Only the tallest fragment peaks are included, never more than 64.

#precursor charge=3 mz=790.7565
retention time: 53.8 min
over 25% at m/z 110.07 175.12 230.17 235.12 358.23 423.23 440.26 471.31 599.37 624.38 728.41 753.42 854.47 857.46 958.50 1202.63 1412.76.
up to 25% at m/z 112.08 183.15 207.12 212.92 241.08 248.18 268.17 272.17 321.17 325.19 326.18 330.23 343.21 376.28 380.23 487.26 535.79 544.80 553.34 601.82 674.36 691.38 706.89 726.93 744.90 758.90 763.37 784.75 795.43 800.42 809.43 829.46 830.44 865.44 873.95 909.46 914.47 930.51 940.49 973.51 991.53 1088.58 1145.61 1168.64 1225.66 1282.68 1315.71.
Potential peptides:
1) [TMT6plex]-QLQEETPLGGPHTEALPPAR (confidence 99%)
Calculated monoisotopic mass: 2369.2542 Da; Error: -2.8 ppm; Protein: NADH dehydrogenase [ubiquinone] 1 beta subcomplex subunit 9 (NDUFB9, F7CIH7); Protein positions: 139-158; Stretches of unproven order: P18-A19
Peak identities:
175.12 → y1
343.21 → y3
440.26 → y4
553.34 → y5
624.38 → y6
753.42 → y7
854.47 → y8
991.53 → y9
1088.58 → y10
544.80 → y10++
1145.61 → y11
1202.63 → y12
601.82 → y12++
1315.71 → y13
1412.76 → y14
706.89 → y14++
358.23 → b1
471.31 → b2
599.37 → b3
728.41 → b4
857.46 → b5
958.50 → b6
1168.64 → b8
1225.66 → b9
1282.68 → b10
758.90 → b12++
809.43 → b13++
873.95 → b14++
909.46 → b15++
326.18 → y3-NH3
423.23 → y4-NH3
973.51 → y9-H2O
487.26 → y9-H2O++
535.79 → y10-H2O++
940.49 → b6-H2O
800.42 → b13-H2O++
330.23 → a1
829.46 → a5
930.51 → a6
784.75 → precursor-H2O+++
207.12 → int(PH-CO)
235.12 → int(PH)
268.17 → int(PLG)
325.19 → int(PLGG)
110.07 → H immonium
230.17 → tag ion

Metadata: The sample was sourced from Equus caballus. Snap-frozen gluteal muscle in RIPA buffer; FASP trypsin digest; C18 desalting; TMT10 labelling, pooled; OFFGEL fractionation into 12 fractions; EASY-nLC 1200 C18 nano-LC; Q Exactive HF-X, top 20 HCD. Conditions of this sample: strain: Warmblood; material: gluteus medius muscle; mixed groups: myofibrillar myopathy and control horses in one TMT10 set; extract: RIPA buffer protein extract, tryptic peptides. The protease here was trypsin.